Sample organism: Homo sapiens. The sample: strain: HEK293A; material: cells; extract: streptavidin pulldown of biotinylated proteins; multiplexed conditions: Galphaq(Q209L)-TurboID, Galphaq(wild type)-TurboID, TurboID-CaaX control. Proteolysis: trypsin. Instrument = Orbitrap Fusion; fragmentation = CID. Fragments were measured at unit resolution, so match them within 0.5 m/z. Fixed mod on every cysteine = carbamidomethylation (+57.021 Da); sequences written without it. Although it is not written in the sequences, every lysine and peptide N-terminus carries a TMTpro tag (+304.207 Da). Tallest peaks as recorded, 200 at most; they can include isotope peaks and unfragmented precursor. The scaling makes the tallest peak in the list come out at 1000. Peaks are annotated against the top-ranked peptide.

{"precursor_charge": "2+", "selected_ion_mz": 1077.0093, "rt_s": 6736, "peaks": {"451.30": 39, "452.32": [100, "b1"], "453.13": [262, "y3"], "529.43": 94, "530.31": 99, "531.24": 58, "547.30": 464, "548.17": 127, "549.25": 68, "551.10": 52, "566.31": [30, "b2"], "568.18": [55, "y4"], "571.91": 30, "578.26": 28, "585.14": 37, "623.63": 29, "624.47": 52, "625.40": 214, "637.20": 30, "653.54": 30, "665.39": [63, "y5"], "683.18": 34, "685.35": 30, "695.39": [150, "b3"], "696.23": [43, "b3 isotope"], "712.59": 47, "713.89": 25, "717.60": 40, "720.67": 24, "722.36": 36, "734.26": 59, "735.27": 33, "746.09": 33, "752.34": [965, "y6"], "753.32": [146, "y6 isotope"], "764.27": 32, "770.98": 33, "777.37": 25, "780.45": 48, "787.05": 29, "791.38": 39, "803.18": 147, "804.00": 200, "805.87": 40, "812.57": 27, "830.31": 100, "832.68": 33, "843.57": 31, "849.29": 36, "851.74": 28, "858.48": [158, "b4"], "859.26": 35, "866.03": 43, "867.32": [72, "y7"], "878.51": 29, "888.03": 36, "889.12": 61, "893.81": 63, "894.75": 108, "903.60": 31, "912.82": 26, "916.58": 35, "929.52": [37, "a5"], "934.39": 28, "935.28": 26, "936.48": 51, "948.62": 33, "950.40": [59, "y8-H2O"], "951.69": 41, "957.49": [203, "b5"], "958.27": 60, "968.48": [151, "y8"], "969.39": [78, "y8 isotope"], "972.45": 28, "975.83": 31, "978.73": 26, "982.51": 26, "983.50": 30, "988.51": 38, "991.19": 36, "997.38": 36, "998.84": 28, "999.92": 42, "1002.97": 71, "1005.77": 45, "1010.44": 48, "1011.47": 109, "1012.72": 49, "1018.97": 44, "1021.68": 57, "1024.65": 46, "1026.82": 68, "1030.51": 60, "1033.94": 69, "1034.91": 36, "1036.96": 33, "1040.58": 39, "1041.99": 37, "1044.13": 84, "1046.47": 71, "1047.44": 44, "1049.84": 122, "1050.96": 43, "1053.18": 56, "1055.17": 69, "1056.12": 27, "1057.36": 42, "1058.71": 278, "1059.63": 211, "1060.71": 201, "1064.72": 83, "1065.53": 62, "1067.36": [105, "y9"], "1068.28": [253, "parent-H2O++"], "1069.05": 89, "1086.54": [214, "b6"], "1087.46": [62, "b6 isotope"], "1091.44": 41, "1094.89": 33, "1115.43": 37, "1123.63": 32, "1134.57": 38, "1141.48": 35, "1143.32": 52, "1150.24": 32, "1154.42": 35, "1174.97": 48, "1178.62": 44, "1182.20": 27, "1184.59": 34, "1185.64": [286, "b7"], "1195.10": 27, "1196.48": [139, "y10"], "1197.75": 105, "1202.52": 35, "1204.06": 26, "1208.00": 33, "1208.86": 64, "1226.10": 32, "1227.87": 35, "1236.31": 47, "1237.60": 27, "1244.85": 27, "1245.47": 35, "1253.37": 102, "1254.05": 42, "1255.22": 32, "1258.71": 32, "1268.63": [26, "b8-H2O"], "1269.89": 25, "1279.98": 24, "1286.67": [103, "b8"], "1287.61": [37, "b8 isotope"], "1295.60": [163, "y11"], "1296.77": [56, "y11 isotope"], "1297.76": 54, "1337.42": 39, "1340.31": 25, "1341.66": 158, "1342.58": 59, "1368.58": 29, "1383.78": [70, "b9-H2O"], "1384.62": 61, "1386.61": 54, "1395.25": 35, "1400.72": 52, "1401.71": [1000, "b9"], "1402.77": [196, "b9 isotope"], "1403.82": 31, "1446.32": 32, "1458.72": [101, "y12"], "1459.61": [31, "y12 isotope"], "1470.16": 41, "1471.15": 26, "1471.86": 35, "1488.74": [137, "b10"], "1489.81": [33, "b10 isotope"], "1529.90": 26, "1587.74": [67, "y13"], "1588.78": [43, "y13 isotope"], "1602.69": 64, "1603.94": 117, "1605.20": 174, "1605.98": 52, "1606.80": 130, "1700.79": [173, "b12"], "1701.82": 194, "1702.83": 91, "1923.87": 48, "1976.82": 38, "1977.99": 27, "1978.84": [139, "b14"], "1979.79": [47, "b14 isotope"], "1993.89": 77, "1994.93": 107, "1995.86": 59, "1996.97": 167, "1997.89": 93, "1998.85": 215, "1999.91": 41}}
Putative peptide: FNEYVEVTDSPDYDR
Probability correct: 99%
Elemental formula: C89[13C]7H138N20[15N]2O34
Calculated mass: 2151.9921 Da
Bond coverage: 13 of 14
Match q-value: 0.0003
Neutral mass: 2152.004 Da